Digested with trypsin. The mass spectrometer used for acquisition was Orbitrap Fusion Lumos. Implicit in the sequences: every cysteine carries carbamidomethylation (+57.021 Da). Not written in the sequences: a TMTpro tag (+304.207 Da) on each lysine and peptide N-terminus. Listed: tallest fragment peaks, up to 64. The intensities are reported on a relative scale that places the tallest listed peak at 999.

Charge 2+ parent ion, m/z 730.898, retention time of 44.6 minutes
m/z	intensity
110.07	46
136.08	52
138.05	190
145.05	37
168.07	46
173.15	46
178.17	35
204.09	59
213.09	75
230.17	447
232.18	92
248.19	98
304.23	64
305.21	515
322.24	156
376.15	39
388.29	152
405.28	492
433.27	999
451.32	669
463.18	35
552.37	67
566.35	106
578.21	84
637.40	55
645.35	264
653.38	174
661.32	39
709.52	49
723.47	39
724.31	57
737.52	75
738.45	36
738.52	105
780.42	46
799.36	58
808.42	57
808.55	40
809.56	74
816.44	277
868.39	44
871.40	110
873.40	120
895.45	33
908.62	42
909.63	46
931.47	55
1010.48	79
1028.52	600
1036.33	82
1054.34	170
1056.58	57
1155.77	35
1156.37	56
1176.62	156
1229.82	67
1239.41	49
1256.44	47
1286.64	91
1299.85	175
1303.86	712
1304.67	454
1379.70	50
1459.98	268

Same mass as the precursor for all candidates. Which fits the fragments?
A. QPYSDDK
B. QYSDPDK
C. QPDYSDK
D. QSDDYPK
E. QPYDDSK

C, which is QPDYSDK. Ion matches (b and y): 8 for A, 6 for B, 11 for C, 4 for D and 7 for E.

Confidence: confident, 99%
Identified fragments:
immonium Y 136.08
cleaved tag 305.21
int PDY 376.15
a(1)+ 405.28
b(1)+ 433.27
y(1)+ 451.32
int PDYS 463.18
y(2)+ 566.35
int PDYSD 578.21
b(3)+ 645.35
y(3)+ 653.38
a(4)+ 780.42
b(4)+ 808.42
y(4)+ 816.44
b(5)+ 895.45
y(5)+ 931.47
b(6)+ 1010.48
y(6)+ 1028.52